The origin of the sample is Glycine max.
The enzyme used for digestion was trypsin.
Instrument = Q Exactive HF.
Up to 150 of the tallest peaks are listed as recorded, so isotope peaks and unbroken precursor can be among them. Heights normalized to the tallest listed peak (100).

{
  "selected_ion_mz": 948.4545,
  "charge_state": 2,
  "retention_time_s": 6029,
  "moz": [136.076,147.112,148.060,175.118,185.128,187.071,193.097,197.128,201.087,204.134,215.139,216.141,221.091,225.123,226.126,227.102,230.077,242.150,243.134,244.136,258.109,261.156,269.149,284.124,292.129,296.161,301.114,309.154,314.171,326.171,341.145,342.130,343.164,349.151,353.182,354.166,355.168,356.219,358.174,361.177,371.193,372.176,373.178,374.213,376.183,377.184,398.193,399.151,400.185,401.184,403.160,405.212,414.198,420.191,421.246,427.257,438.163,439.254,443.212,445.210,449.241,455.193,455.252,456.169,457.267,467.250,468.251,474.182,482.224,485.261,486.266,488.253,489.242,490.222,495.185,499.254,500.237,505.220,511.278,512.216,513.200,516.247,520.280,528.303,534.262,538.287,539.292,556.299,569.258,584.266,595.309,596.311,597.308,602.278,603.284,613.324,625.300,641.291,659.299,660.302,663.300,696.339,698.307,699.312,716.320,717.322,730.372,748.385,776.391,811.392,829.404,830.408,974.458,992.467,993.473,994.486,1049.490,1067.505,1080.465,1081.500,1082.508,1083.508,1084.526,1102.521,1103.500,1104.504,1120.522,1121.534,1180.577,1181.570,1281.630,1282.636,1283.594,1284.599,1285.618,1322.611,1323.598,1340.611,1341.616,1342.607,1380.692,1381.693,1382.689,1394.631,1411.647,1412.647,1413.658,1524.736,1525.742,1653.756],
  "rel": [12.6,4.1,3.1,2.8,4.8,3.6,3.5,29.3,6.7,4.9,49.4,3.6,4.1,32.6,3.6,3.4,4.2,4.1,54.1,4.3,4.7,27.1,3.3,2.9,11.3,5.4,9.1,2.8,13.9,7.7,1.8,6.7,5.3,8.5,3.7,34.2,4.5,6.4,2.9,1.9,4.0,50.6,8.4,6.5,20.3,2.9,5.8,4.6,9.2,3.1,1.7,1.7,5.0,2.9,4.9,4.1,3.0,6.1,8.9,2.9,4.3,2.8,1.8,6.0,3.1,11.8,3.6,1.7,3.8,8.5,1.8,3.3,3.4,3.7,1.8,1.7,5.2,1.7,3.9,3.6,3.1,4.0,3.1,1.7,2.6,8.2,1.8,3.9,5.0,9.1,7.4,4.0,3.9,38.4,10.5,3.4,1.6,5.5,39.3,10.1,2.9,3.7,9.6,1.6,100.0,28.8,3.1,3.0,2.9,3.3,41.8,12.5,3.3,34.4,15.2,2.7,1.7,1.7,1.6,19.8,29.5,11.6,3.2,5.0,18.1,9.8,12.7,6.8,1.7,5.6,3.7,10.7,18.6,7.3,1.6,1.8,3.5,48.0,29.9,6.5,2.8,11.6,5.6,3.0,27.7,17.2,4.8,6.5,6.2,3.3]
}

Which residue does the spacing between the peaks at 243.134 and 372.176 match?
A difference of 129.042 is observed; it matches glutamate (E), residue mass 129.043.

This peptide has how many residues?
Peptide length = 18 residues.

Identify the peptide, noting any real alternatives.
1. ELELAGYQYLGGPEDGGK, probability 0.99

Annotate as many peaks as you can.
147.112  y1
204.134  y2
261.156  y3
376.183  y4
505.220  y5
602.278  y6
659.299  y7
716.320  y8
829.404  y9
992.467  y10
1120.522  y11
1283.594  y12
1340.611  y13
1411.647  y14
1524.736  y15
243.134  b2
372.176  b3
485.261  b4
556.299  b5
613.324  b6
1067.505  b9
1180.577  b10
358.174  y4-H2O
584.266  y6-H2O
641.291  y7-H2O
698.307  y8-H2O
811.392  y9-H2O
974.458  y10-H2O
1102.521  y11-H2O
1103.500  y11-NH3
1322.611  y13-H2O
1394.631  y14-NH3
225.123  b2-H2O
354.166  b3-H2O
467.250  b4-H2O
538.287  b5-H2O
595.309  b6-H2O
1049.490  b9-H2O
215.139  a2
457.267  a4
528.303  a5
185.128  int. LA
193.097  int. GY-CO
221.091  int. GY
227.102  int. PE
230.077  int. DGG
242.150  int. LAG
284.124  int. GPE
292.129  int. YQ
296.161  int. ELA-H2O
314.171  int. ELA
341.145  int. GGPE
342.130  int. PED
349.151  int. GYQ
356.219  int. LEL
371.193  int. ELAG
399.151  int. GPED
405.212  int. QYL
420.191  int. AGYQ
427.257  int. LELA
455.193  int. YQY
456.169  int. PEDGG
512.216  int. GYQY
136.076  Imm-Y
216.141  a2 13C
226.126  b2-H2O 13C
244.136  b2 13C
355.168  b3-H2O 13C
373.178  b3 13C
377.184  y4 13C
468.251  b4-H2O 13C
486.266  b4 13C
539.292  b5-H2O 13C
596.311  b6-H2O 13C
660.302  y7 13C
699.312  y8-H2O 13C
717.322  y8 13C
830.408  y9 13C
993.473  y10 13C
1104.504  y11-NH3 13C
1121.534  y11 13C
1284.599  y12 13C
1341.616  y13 13C
1412.647  y14 13C
1413.658  y14 13C2
1525.742  y15 13C
Likely interfering peptide: INDAVVTVPAYFNDAQR/2 at m/z 946.98, with y1 175.118, y3 374.213, b4 414.198, y4 489.242, y5 603.284, y9 1081.500, y12 1380.692